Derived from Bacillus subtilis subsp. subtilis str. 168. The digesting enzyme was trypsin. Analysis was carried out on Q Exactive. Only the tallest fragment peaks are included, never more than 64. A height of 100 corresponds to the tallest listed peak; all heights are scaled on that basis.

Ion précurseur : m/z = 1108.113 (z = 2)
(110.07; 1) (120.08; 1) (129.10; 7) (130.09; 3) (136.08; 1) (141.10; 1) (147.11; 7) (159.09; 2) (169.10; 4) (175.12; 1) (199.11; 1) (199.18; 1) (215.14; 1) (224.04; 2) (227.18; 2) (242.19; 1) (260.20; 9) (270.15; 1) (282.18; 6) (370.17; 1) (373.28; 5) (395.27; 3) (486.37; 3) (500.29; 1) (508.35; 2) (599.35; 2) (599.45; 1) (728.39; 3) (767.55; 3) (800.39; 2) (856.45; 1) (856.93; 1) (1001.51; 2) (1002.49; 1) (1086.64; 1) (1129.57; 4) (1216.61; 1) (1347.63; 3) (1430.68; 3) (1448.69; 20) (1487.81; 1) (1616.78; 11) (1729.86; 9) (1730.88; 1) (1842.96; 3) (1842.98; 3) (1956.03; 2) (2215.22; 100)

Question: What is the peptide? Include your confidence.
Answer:
- TREIVESWQSMTPALLLLK (0.99)

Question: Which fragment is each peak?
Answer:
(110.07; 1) [unassigned] (120.08; 1) [unassigned] (129.10; 7) [y1-H2O] (130.09; 3) [y1-NH3] (136.08; 1) [unassigned] (141.10; 1) [PA-CO internal] (147.11; 7) [y1] (159.09; 2) [imm W] (169.10; 4) [PA internal] (175.12; 1) [unassigned] (199.11; 1) [TP internal] (199.18; 1) [LL-CO internal] (215.14; 1) [unassigned] (224.04; 2) [unassigned] (227.18; 2) [LL internal] (242.19; 1) [y2-H2O] (260.20; 9) [y2] (270.15; 1) [TPA internal] (282.18; 6) [PAL internal] (370.17; 1) [b3-NH3] (373.28; 5) [y3] (395.27; 3) [PALL internal] (486.37; 3) [y4] (500.29; 1) [b4] (508.35; 2) [PALLL internal] (599.35; 2) [b5] (599.45; 1) [y5] (728.39; 3) [b6] (767.55; 3) [y7] (800.39; 2) [b14-NH3^2] (856.45; 1) [unassigned] (856.93; 1) [b15-NH3^2] (1001.51; 2) [b8] (1002.49; 1) [unassigned] (1086.64; 1) [unassigned] (1129.57; 4) [b9] (1216.61; 1) [b10] (1347.63; 3) [b11] (1430.68; 3) [b12-H2O] (1448.69; 20) [b12] (1487.81; 1) [unassigned] (1616.78; 11) [b14] (1729.86; 9) [b15] (1730.88; 1) [unassigned] (1842.96; 3) [b16] (1842.98; 3) [unassigned] (1956.03; 2) [b17] (2215.22; 100) [precursor]

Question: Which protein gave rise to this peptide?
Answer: Uncharacterized protein YccF (yccF, O34478), residues 115 to 133.

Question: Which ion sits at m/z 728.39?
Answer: Ion: b6. m/z: 728.39. Corresponds to the first 6 residues (TREIVE), charge 1+.

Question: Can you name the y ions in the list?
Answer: y1, y2, y3, y4, y5 and y7.